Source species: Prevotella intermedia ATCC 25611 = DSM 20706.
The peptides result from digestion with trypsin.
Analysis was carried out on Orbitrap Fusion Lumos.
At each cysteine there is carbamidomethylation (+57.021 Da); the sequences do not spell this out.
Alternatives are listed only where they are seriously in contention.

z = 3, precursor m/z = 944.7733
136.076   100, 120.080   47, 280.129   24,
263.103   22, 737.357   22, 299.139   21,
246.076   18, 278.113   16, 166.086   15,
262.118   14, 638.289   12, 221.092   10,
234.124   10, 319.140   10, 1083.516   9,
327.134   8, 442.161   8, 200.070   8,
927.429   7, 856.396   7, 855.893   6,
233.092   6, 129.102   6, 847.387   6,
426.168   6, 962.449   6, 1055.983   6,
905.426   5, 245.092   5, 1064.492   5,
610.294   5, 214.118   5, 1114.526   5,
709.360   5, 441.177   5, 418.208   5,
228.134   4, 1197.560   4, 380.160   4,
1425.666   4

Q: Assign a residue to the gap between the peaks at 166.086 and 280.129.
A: The spacing comes out at 114.043. That corresponds to asparagine (N), residue mass 114.043.

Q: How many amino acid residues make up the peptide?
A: Length: 25 residues.

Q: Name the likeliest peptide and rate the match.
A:
1. ADKDAHVW[+3.9949]GVNLDGNNVNFGVYYNF, probability 0.90

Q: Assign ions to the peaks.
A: 120.080 -> imm. F, 136.076 -> imm. Y, 166.086 -> y1, 214.118 -> internal VN, 228.134 -> internal NL, 262.118 -> y2-H2O, 263.103 -> y2-NH3, 278.113 -> internal YN, 280.129 -> y2, 299.139 -> internal YY-CO, 319.140 -> internal NFG, 327.134 -> internal YY, 418.208 -> internal VNFG, 426.168 -> y3-NH3, 441.177 -> internal YYN, 610.294 -> a6, 638.289 -> b6, 709.360 -> a7, 737.357 -> b7, 847.387 -> b16-NH3²⁺, 855.893 -> b16²⁺, 856.396 -> b16²⁺ M+1, 905.426 -> b17²⁺, 927.429 -> b8, 962.449 -> b18²⁺, 1055.983 -> b20-NH3²⁺, 1064.492 -> b20²⁺, 1083.516 -> b10, 1197.560 -> b11, 1425.666 -> b13

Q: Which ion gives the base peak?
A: Identity of m/z 136.076: imm. Y - the immonium ion of tyrosine.

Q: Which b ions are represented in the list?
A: b6, b7, b8, b10, b11, b13, b16, b17, b18 and b20.